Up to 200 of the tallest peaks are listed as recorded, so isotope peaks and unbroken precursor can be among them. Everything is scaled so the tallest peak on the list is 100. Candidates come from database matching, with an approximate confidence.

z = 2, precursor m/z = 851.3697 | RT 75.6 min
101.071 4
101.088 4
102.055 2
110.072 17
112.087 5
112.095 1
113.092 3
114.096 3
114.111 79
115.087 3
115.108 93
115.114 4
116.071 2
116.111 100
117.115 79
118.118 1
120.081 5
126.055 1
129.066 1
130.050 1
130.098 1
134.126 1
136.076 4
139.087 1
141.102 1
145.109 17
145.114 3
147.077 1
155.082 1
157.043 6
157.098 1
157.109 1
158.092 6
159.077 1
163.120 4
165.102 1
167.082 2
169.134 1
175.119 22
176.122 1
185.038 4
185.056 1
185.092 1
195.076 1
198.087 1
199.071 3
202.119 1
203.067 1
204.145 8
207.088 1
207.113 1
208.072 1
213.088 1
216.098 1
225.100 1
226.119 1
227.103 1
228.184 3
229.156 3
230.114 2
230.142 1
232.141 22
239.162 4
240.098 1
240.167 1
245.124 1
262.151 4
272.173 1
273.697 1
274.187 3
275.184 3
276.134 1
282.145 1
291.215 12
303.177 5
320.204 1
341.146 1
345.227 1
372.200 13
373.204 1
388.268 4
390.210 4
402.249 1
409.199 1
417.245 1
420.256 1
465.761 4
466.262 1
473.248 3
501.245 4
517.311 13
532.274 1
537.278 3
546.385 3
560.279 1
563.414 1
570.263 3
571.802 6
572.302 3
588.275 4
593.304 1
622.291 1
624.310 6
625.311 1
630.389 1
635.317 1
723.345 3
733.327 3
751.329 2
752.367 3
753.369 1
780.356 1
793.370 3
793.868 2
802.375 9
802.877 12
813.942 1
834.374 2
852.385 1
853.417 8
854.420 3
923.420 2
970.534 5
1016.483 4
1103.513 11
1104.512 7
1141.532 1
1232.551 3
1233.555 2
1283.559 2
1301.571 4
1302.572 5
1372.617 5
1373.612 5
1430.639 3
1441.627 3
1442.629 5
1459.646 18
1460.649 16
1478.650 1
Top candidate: [iTRAQ4plex]-SAS[Phospho]ESYTQSFQSR (0.99)
Modifications: an iTRAQ 4-plex tag on the N-terminus and phosphorylation on S3; Intensity explained: 72%; Backbone bonds with an ion: 12 of 12; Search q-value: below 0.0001; Source protein: Phosphatidylinositol 4-kinase type 2-alpha (Pi4k2a, Q2TBE6); Residues: 460-472; Taxon: Mus musculus; Measured neutral mass: 1700.725 Da; Order taken from the database: none
Annotation:
116.111,reporter ion
115.108,reporter ion
117.115,reporter ion
114.111,reporter ion
175.119,y1
232.141,b1
145.109,whole tag
372.200,b3-H3PO4
802.877,prec-H3PO4++ M+1
1103.513,y9
802.375,prec-H3PO4++
204.145,a1
853.417,y7
1104.512,y9 M+1
158.092,y1-NH3
624.310,y5
112.087,imm. R-NH3
1372.617,y12-H3PO4
303.177,b2
1373.612,y12-H3PO4 M+1
120.081,imm. F
1302.572,y11-H3PO4 M+1
101.071,imm. Q
1301.571,y11-H3PO4
501.245,b4-H3PO4
115.114,reporter ion
136.076,imm. Y
588.275,b5-H3PO4
1016.483,y8
390.210,y3
262.151,y2
275.184,a2
752.367,y6
537.278,y4
1232.551,y10
854.420,y7 M+1
230.114,int. TQ
102.055,imm. E
1233.555,y10 M+1
245.124,y2-NH3
276.134,int. FQ
625.311,y5 M+1
753.369,y6 M+1
118.118,reporter ion M+1
373.204,b3-H3PO4 M+1
176.122,y1 M+1
198.087,int. QS-H2O
202.119,int. TQ-CO
216.098,int. QS
157.109,y1-H2O

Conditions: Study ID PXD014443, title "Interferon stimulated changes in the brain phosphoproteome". The sample material stems from Mus musculus. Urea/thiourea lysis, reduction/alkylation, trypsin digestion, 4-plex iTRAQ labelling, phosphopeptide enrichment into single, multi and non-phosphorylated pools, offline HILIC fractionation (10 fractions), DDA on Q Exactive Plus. Digestion: trypsin.